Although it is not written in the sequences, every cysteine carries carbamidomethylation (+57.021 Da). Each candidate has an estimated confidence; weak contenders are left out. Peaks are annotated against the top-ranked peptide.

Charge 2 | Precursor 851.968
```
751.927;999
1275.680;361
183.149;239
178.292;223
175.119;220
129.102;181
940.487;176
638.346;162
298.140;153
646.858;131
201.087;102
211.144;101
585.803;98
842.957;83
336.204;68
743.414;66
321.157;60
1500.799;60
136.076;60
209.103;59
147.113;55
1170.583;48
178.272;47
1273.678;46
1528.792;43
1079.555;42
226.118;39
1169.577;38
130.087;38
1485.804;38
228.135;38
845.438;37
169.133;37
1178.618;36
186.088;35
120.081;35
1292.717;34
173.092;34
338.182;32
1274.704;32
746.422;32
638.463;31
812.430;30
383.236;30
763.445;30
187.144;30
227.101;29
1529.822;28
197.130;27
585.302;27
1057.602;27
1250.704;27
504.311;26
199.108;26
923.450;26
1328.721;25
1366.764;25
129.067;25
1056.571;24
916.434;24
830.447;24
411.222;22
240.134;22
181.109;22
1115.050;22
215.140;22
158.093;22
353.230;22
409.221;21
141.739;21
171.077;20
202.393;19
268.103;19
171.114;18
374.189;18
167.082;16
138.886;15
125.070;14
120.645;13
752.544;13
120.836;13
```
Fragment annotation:
175.119 → y1 +R
338.182 → y2 +Y
409.221 → y3 +A
940.487 → y8
1292.717 → y11 +PVR
646.858 → y11++
751.927 → y13++ +PI
201.087 → b2 +AE
298.140 → b3 +P
411.222 → b4 +I
763.445 → b7 +PVR
158.093 → y1-NH3
321.157 → y2-NH3
1079.555 → y9-NH3
1274.704 → y11-H2O
1275.680 → y11-NH3
638.346 → y11-NH3++
743.414 → y13-NH3++
746.422 → b7-NH3
173.092 → a2
842.957 → precursor-H2O++
169.133 → int. PV-CO
183.149 → int. PI-CO
197.130 → int. PV
199.108 → int. EP-CO
211.144 → int. PI
227.101 → int. EP
353.230 → int. PVR
136.076 → imm Y
Sequence: AEPIPVRPYIASAYR
Conf.: 0.99
PTMs: none
Share of listed intensity explained: 63%
Bonds covered: 7 of 14
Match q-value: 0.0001
Source protein: Disintegrin and metalloproteinase domain-containing protein 2 (Adam2, Q60718)
Protein positions: 667-681
Precursor neutral mass: 1701.921 Da
Order not fixed by the main ion series: A1-E2, P5-R7, P8-S12

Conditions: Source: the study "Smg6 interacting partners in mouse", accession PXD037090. The sample comes from Mus musculus. Recorded for this sample: material: chromatoid body from testis; genotype: control (Smg6 floxed, Ngn3-Cre negative); extract: DDX4 immunoprecipitation (chromatoid body isolation). Proteins were cut into peptides with trypsin. Mass spectrometer LTQ Orbitrap Elite, fragmentation HCD.